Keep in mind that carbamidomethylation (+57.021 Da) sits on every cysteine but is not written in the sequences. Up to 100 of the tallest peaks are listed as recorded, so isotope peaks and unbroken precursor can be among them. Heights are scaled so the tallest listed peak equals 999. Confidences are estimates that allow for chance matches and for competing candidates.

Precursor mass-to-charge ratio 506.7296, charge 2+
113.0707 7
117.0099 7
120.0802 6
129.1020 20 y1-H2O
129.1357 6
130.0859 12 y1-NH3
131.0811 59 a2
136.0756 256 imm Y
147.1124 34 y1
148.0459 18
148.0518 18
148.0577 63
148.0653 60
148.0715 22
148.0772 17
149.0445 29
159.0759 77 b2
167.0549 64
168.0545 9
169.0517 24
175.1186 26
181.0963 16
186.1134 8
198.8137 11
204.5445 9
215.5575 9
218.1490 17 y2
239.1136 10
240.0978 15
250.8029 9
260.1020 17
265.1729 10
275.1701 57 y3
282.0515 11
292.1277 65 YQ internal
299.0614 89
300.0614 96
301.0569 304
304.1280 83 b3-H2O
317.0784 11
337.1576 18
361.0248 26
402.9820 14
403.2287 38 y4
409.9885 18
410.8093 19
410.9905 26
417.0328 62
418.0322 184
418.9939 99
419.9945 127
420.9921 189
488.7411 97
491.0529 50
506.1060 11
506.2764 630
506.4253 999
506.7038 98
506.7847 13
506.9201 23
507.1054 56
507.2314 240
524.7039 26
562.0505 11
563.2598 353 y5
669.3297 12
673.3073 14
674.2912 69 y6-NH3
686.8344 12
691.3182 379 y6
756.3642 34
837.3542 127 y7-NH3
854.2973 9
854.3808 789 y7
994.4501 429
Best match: GTYQCQGAK [0.99]
Molecular formula: C41H65N13O15S
Error: +0.3 ppm
Backbone bonds with an ion: 7 of 8
Protein's organism: Mus musculus
Measured neutral mass: 1011.445 Da
Residues the ladder does not order: G1-T2

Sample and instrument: Derived from Mus musculus. Conditions of this sample: material: CD4+ effector T cells; extract: Strep-Tactin affinity purification of PD-1 complexes. enzyme=trypsin. Acquired on Orbitrap Fusion Lumos. These are deconvoluted peaks, so an ion of higher charge, the precursor included, can appear at its 1+ m/z.